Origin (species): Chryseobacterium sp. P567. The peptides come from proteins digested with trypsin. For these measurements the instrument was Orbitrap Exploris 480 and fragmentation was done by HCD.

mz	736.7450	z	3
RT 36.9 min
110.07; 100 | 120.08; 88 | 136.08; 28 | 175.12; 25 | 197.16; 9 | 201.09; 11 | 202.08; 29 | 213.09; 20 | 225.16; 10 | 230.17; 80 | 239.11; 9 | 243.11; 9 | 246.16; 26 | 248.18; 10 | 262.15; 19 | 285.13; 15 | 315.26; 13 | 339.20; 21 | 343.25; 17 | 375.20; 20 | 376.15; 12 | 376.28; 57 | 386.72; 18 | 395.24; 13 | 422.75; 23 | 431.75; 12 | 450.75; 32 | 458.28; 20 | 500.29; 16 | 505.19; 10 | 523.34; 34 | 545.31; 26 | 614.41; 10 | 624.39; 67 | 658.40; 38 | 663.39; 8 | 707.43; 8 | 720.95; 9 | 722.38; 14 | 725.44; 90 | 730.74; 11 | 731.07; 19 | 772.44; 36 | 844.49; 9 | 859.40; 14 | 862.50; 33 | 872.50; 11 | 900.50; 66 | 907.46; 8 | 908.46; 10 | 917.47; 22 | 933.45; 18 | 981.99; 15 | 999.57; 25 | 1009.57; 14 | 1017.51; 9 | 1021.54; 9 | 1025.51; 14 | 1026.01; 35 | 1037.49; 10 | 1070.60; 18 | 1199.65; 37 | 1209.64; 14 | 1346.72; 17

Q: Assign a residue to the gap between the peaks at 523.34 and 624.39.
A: A residue mass of 101.05, that of threonine (T), matches the observed gap of 101.05.

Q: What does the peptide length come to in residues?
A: Length: 15 residues.

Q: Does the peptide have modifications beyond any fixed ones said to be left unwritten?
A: Yes, it is modified: a TMT 6/10/11-plex tag on the N-terminus and a TMT 6/10/11-plex tag on K15.

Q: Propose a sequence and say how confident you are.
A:
* (tmt)-IDSLNQVAEFHTTFK(tmt) (confidence 0.90)

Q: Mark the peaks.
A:
110.07 imm. H
120.08 imm. F
201.09 internal AE
230.17 intact tag
239.11 internal HT
243.11 internal NQ
285.13 internal FH
315.26 a1
343.25 b1
376.28 y1
422.75 y5-H2O²⁺
431.75 y5²⁺
458.28 b2
523.34 y2
545.31 b3
624.39 y3
658.40 b4
707.43 y4-H2O
725.44 y4
730.74 precursor-H2O³⁺
731.07 precursor-NH3³⁺
772.44 b5
844.49 y5-H2O
862.50 y5
872.50 a6
900.50 b6
908.46 b14-NH3²⁺
999.57 b7
1009.57 y6
1070.60 b8
1199.65 b9
1209.64 y8
1346.72 b10

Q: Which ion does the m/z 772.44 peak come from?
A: The annotation at m/z 772.44 is b5, which stands for the first 5 residues (IDSLN), charge 1+.